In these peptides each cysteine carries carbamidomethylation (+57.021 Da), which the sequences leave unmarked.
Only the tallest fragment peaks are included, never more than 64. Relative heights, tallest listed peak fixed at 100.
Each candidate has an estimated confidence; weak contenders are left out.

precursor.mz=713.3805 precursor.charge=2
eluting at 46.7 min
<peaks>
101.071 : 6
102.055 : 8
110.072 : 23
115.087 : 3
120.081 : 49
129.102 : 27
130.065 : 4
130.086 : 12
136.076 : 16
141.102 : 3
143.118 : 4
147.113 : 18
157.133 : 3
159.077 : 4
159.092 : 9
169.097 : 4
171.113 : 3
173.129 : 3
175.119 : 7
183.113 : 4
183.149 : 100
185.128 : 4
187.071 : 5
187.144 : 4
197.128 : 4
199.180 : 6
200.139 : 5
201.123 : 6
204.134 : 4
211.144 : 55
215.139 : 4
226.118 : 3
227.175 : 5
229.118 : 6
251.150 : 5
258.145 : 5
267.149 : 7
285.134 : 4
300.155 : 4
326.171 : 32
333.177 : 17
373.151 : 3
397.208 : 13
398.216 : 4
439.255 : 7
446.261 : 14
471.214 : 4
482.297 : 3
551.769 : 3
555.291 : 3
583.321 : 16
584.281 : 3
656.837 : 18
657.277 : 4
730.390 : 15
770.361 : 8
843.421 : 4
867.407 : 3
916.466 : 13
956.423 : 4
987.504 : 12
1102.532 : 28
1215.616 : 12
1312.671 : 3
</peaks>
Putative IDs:
#1 LPIDAWFHLGEK: 99%
Mods: none; Molecular formula: C69H100N16O17; Calculated mass: 1424.7452 Da; Precursor mass error: +0.8 ppm; Explained intensity: 81%; Measured neutral mass: 1424.746 Da; Residues whose order the peaks leave open: G10-E11
Annotated peaks:
mz,ion
102.055,E immonium
110.072,H immonium
120.081,F immonium
129.102,y1-H2O
130.086,y1-NH3
143.118,internal-LG-CO
147.113,y1
159.077,internal-DA-CO
159.092,W immonium
171.113,internal-LG
183.149,a2
187.071,internal-DA
201.123,internal-ID-CO
211.144,b2
229.118,internal-ID
251.150,internal-HL
258.145,y2-H2O
285.134,internal-FH
300.155,internal-IDA
326.171,internal-PID
333.177,y3
373.151,internal-DAW
397.208,internal-PIDA
398.216,internal-FHL
439.255,b4
446.261,y4
471.214,internal-WFH
551.769,y9(2+)
583.321,y5
656.837,y11(2+)
730.390,y6
916.466,y7
987.504,y8
1102.532,y9
1215.616,y10
1312.671,y11

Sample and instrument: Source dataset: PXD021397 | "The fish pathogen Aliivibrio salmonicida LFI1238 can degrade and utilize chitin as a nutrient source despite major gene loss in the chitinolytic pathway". Sampled organism(s): Aliivibrio salmonicida LFI1238. Enzymatic digestion was performed using trypsin. Fragment spectra were generated by HCD and measured on Q Exactive.